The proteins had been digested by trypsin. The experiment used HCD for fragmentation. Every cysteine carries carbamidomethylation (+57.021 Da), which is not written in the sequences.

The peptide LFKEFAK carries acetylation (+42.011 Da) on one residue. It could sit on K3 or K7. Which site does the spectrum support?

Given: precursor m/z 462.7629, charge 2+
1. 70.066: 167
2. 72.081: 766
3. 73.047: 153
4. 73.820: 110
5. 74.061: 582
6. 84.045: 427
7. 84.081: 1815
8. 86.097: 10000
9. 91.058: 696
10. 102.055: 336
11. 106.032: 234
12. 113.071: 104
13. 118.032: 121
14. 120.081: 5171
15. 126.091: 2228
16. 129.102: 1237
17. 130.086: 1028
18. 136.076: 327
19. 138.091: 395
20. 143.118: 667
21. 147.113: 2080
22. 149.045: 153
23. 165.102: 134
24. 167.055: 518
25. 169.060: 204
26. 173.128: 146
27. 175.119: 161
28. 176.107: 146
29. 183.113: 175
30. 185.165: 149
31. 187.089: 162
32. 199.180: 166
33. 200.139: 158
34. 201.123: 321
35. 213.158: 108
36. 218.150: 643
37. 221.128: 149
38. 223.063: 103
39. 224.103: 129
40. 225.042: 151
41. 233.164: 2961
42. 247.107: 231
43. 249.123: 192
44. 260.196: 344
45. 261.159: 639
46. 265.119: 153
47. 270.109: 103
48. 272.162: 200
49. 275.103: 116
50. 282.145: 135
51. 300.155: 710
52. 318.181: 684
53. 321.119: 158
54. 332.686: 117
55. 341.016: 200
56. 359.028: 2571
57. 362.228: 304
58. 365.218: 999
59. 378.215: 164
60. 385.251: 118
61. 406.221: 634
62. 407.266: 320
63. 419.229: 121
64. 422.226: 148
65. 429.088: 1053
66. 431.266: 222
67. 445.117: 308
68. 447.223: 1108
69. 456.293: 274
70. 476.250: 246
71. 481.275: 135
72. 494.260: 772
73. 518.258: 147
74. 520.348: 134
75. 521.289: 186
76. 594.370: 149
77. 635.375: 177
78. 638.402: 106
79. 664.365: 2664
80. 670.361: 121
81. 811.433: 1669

The modification lies on K3, hence LFK[Acetyl]EFAK. Agreement with y1 at 147.113, y3 at 365.218 and y4 at 494.260 is found for K3 but not for K7.

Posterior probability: 90%
Interpreted peaks: 84.045 = imm. E-H2O, 84.081 = imm. K-NH3, 86.097 = imm. L/I, 102.055 = imm. E, 120.081 = imm. F, 126.091 = imm. K(ac)-NH3, 129.102 = y1-H2O, 130.086 = y1-NH3, 143.118 = imm. K(ac), 147.113 = y1, 200.139 = y2-H2O, 201.123 = y2-NH3, 218.150 = y2, 233.164 = a2, 261.159 = b2, 272.162 = int K[Acetyl]E-CO, 282.145 = int K[Acetyl]E-H2O, 300.155 = int K[Acetyl]E, 318.181 = int FK[Acetyl], 332.686 = y5²⁺, 365.218 = y3, 406.221 = y6²⁺, 431.266 = b3, 447.223 = int FK[Acetyl]E, 476.250 = y4-H2O, 494.260 = y4, 518.258 = int K[Acetyl]EFA, 664.365 = y5, 811.433 = y6